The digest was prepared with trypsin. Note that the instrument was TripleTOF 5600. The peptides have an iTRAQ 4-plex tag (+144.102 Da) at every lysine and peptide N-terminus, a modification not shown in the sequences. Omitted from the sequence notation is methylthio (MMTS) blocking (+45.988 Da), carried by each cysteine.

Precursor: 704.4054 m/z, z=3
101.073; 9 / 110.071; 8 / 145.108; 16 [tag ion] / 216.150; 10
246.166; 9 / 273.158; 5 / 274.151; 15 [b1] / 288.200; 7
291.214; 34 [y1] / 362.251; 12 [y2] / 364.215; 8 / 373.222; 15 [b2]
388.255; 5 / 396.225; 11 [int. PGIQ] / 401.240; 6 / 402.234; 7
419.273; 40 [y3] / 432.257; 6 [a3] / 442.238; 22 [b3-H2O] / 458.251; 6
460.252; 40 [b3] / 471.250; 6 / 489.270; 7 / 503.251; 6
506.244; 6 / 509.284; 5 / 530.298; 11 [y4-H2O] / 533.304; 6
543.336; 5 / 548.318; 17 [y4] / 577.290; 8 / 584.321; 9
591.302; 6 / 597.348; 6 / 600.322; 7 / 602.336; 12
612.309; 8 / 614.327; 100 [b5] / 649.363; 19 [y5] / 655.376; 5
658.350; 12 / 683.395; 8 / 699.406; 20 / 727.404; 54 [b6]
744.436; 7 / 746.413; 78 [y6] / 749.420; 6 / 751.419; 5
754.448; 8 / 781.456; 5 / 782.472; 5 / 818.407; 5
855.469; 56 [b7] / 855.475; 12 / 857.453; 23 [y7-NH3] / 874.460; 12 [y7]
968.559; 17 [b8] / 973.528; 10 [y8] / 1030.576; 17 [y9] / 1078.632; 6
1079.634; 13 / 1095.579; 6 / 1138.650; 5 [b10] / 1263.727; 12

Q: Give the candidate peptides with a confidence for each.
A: EVSPGIQIIGVQPTEGAK [firm]